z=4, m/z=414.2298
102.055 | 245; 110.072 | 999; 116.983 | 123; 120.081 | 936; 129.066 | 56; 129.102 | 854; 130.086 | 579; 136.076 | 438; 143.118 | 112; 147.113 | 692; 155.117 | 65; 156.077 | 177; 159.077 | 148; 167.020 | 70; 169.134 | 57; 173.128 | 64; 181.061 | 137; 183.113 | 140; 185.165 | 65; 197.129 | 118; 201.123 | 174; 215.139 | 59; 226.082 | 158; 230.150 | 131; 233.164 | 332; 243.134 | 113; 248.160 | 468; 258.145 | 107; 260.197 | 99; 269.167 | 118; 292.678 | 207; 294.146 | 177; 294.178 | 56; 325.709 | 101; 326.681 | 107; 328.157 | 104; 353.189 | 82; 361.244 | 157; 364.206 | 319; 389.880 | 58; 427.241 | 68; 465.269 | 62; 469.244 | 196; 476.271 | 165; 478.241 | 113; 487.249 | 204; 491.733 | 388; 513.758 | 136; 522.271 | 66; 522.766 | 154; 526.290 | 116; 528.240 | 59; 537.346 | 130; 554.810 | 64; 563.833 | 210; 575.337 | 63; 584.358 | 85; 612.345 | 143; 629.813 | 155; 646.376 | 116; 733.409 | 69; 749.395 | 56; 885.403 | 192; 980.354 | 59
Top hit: ENILRASHSAVDITK, very high
Modifications: none | Mass error: +3.3 ppm | Matched intensity: 39% | Backbone bonds with an ion: 7 of 14 | Protein: Gephyrin (GPHN, Q9NQX3) | Residues: 297-311 | Taxon: Homo sapiens | Observed mass: 1652.890 Da
Ions assigned:
102.055 | 245 <a1>; 110.072 | 999 <imm H>; 116.983 | 123 <?>; 120.081 | 936 <?>; 129.066 | 56 <?>; 129.102 | 854 <y1-H2O>; 130.086 | 579 <y1-NH3>; 136.076 | 438 <?>; 143.118 | 112 <?>; 147.113 | 692 <y1>; 155.117 | 65 <?>; 156.077 | 177 <?>; 159.077 | 148 <?>; 167.020 | 70 <?>; 169.134 | 57 <?>; 173.128 | 64 <?>; 181.061 | 137 <?>; 183.113 | 140 <?>; 185.165 | 65 <?>; 197.129 | 118 <?>; 201.123 | 174 <?>; 215.139 | 59 <?>; 226.082 | 158 <b2-H2O>; 230.150 | 131 <y2-H2O>; 233.164 | 332 <?>; 243.134 | 113 <?>; 248.160 | 468 <y2>; 258.145 | 107 <internal-SAV>; 260.197 | 99 <?>; 269.167 | 118 <?>; 292.678 | 207 <?>; 294.146 | 177 <?>; 294.178 | 56 <?>; 325.709 | 101 <?>; 326.681 | 107 <?>; 328.157 | 104 <?>; 353.189 | 82 <?>; 361.244 | 157 <y3>; 364.206 | 319 <?>; 389.880 | 58 <?>; 427.241 | 68 <?>; 465.269 | 62 <?>; 469.244 | 196 <?>; 476.271 | 165 <y4>; 478.241 | 113 <?>; 487.249 | 204 <?>; 491.733 | 388 <?>; 513.758 | 136 <?>; 522.271 | 66 <?>; 522.766 | 154 <?>; 526.290 | 116 <?>; 528.240 | 59 <?>; 537.346 | 130 <?>; 554.810 | 64 <?>; 563.833 | 210 <?>; 575.337 | 63 <y5>; 584.358 | 85 <?>; 612.345 | 143 <?>; 629.813 | 155 <?>; 646.376 | 116 <y6>; 733.409 | 69 <y7>; 749.395 | 56 <?>; 885.403 | 192 <?>; 980.354 | 59 <?>

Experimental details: Species sampled: Homo sapiens. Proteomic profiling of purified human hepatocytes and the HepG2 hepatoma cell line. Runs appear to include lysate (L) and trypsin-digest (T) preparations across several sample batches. Sample conditions: method: Q Exactive, LC-MS/MS. Cleavage enzyme: trypsin. Fragmentation type: HCD.